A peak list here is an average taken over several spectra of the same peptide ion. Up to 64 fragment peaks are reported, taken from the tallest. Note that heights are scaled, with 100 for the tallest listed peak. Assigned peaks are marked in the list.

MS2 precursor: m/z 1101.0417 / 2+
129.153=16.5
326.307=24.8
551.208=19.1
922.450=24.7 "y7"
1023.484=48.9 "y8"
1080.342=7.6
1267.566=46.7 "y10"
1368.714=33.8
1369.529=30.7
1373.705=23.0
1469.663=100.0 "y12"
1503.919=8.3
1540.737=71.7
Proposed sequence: FTSVILATTEDTWGQQFEK (90%)
Elemental formula: C100H149N23O33 | Explained intensity: 48% | Order not fixed by the main ion series: F1-A7, E10-D11, W13-K19

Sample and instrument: The biological material was derived from Escherichia coli. Peptides were fragmented with HCD.